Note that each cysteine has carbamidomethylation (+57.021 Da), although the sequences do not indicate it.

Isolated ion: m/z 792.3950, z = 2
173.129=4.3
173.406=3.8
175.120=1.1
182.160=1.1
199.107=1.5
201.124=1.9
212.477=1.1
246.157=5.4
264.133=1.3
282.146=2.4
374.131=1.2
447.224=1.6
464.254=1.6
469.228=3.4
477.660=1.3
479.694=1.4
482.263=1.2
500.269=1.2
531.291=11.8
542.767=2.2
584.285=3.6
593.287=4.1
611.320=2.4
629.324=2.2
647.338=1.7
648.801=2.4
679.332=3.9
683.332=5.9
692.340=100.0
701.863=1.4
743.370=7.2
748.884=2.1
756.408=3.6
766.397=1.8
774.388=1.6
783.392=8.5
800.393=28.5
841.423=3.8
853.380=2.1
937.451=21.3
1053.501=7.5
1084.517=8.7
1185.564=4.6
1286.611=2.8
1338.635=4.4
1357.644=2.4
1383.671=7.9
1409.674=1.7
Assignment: SLPTTFHGPN[Deamidated]GVEAR
ID confidence: 98%
Modifications: deamidation on N10
Calculated monoisotopic mass: 1582.7740 Da
Mass error: +0.9 ppm
Explained intensity: 88%
Cleavages seen: 11 of 14
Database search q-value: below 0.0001
Protein's organism: Ferrimicrobium acidiphilum
Precursor neutral mass: 1582.775 Da
Order not fixed by the main ion series: P9-N10, G11-E13
Peak identities:
y(1): 175.12
y(2): 246.16
y(5): 531.29
y(7): 743.37
y(8): 800.39
y(9): 937.45
y(9)++: 469.23
y(10): 1084.52
y(10)++: 542.77
y(11): 1185.56
y(11)++: 593.29
y(12): 1286.61
y(13): 1383.67
y(13)++: 692.34
y(14)++: 748.88
b(2): 201.12
b(5): 500.27
b(6): 647.34
b(8): 841.42
b(10): 1053.50
b(13): 1338.64
b(14): 1409.67
y(11)-H2O++: 584.29
y(13)-H2O++: 683.33
b(5)-H2O: 482.26
b(6)-H2O: 629.32
b(7)-H2O: 766.40
a(2): 173.13
p-H2O++: 783.39
PT internal: 199.11
PTTF internal: 447.22

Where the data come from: The analysed material came from Ferrimicrobium acidiphilum DSM 19497. Conditions of this sample: strain: DSM 19497; material: cells. The peptides result from digestion with trypsin. These are HCD spectra acquired on Orbitrap Fusion.